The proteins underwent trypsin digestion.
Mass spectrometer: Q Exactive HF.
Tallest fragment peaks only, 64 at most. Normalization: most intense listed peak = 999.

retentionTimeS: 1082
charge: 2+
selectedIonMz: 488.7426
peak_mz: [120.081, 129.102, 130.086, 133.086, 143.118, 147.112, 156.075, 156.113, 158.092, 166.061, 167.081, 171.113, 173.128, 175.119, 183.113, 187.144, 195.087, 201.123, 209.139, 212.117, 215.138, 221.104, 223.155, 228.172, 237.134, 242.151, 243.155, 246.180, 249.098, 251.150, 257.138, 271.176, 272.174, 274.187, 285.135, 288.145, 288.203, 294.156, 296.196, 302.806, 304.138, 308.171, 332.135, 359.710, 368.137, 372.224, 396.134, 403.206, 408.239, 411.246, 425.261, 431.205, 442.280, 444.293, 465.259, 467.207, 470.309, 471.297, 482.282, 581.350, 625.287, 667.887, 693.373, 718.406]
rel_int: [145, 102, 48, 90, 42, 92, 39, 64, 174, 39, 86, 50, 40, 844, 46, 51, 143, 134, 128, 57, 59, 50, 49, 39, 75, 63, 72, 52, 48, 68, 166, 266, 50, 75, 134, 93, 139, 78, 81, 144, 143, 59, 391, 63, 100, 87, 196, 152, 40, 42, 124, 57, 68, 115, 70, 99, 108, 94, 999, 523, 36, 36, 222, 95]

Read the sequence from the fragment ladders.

Converting the precursor at m/z 488.7426 (2+) to neutral mass gives 975.471 Da.

y ladder, read from the C-terminal end, beginning with water plus a proton (19.018):
y1 175.119: +156.101 = R
y2 288.203: +113.084 = L/I
y3 425.261: +137.058 = H
y4 482.282: +57.021 = G
y5 581.350: +99.068 = V
y6 718.406: +137.056 = H
Remainder from the last y ion to MH+: 258.07 = a gap consistent with E + E

Reading, N- to C-terminus: <gap 258.07>HVGHLR (unresolved stretches are given as masses). Read L as L or I.

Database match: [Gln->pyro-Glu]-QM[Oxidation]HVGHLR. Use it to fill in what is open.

258.07 Da is [Gln->pyro-Glu]-QM[Oxidation], whose residues add up to 258.067.
Peptide mass: 975.471 Da (calculated).

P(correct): 99%
Fragment assignments:
mz,ion
158.092,y1-NH3
175.119,y1
195.087,internal GH
209.139,internal HV-CO
223.155,internal HL-CO
237.134,internal HV
251.150,internal HL
271.176,y2-NH3
288.203,y2
294.156,internal HVG
308.171,internal GHL
332.135,b3-CH4SO
359.710,y6^2
368.137,a3
396.134,b3
408.239,y3-NH3
425.261,y3
431.205,b4-CH4SO
465.259,y4-NH3
482.282,y4
581.350,y5
625.287,b6-CH4SO
718.406,y6